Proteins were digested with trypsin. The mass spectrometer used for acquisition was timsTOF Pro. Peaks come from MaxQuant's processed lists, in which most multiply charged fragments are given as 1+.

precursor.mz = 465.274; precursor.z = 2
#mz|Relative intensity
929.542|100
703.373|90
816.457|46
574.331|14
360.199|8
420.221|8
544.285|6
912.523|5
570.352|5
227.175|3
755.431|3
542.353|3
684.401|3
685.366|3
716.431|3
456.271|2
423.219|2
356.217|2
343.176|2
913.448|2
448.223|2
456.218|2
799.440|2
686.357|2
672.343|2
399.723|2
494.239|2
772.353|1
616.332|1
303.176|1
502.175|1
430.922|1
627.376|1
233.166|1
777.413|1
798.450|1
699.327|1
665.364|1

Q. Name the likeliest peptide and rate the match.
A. ILEK[hydroxyisobutyryl]GQR
Match probability: 90%

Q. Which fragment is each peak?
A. b2 = 227.175; y2 = 303.176; y3-NH3 = 343.176; b3 = 356.217; y3 = 360.199; y6-H2O++ = 399.723; parent-H2O++ = 456.271; a4 = 542.353; b4 = 570.352; y4 = 574.331; b5 = 627.376; y5-H2O = 685.366; y5 = 703.373; b6 = 755.431; y6-H2O = 798.450; y6 = 816.457; parent = 929.542

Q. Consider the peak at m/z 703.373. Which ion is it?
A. m/z 703.373: y5, the last 5 residues (EKGQR), charge 1+.

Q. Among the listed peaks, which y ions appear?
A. y2, y3, y4, y5 and y6.

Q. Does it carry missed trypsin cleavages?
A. Zero missed sites.